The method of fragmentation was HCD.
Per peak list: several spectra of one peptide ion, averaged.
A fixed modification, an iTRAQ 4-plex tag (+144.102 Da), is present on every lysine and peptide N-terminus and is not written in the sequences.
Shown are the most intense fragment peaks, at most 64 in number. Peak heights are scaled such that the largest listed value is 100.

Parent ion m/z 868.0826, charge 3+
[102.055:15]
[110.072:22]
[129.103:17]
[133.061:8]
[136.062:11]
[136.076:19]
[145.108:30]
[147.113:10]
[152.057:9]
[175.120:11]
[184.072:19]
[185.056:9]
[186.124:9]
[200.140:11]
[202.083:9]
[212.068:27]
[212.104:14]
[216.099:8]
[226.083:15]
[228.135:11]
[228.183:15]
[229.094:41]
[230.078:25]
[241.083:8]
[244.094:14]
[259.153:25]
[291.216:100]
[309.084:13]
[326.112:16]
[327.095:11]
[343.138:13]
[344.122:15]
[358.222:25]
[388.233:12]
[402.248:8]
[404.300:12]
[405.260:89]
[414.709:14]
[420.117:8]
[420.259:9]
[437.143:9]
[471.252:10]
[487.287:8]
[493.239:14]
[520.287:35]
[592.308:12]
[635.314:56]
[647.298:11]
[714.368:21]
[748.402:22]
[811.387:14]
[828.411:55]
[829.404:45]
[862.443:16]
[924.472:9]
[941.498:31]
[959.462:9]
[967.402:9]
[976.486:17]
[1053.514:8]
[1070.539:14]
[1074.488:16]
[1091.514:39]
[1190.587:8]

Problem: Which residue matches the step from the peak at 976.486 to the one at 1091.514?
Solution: A residue mass of 115.027, that of aspartate (D), matches the observed gap of 115.028.

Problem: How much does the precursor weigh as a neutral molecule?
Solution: (m/z − 1.00728) × 3 = 2601.226 Da.

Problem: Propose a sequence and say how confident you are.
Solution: {"NVQNNNIENNNVDNNIDDNK": "99%"}

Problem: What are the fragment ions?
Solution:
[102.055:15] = imm. E
[110.072:22] = unknown
[129.103:17] = unknown
[133.061:8] = unknown
[136.062:11] = unknown
[136.076:19] = unknown
[145.108:30] = intact tag
[147.113:10] = unknown
[152.057:9] = unknown
[175.120:11] = unknown
[184.072:19] = unknown
[185.056:9] = unknown
[186.124:9] = unknown
[200.140:11] = internal-VQ-CO
[202.083:9] = internal-DN-CO
[212.068:27] = unknown
[212.104:14] = unknown
[216.099:8] = internal-EN-CO
[226.083:15] = internal-EN-H2O
[228.135:11] = internal-VQ
[228.183:15] = unknown
[229.094:41] = internal-NN
[230.078:25] = internal-DN
[241.083:8] = unknown
[244.094:14] = internal-EN
[259.153:25] = b(1)
[291.216:100] = y(1)
[309.084:13] = unknown
[326.112:16] = unknown
[327.095:11] = unknown
[343.138:13] = internal-NNN
[344.122:15] = internal-DNN
[358.222:25] = b(2)
[388.233:12] = y(2)-NH3
[402.248:8] = unknown
[404.300:12] = unknown
[405.260:89] = y(2)
[414.709:14] = unknown
[420.117:8] = unknown
[420.259:9] = unknown
[437.143:9] = unknown
[471.252:10] = unknown
[487.287:8] = unknown
[493.239:14] = unknown
[520.287:35] = y(3)
[592.308:12] = unknown
[635.314:56] = y(4)
[647.298:11] = unknown
[714.368:21] = b(5)
[748.402:22] = y(5)
[811.387:14] = b(6)-NH3
[828.411:55] = b(6)
[829.404:45] = b(6) isotope
[862.443:16] = y(6)
[924.472:9] = b(7)-NH3
[941.498:31] = b(7)
[959.462:9] = y(7)-NH3
[967.402:9] = unknown
[976.486:17] = y(7)
[1053.514:8] = b(8)-NH3
[1070.539:14] = b(8)
[1074.488:16] = y(8)-NH3
[1091.514:39] = y(8)
[1190.587:8] = y(9)

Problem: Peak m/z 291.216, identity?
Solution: The peak at m/z 291.216 comes from y(1), that is, the last residue (K), charge 1+.

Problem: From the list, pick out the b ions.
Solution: b1, b2, b5, b6, b7 and b8.

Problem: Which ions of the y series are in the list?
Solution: y1, y2, y3, y4, y5, y6, y7, y8 and y9.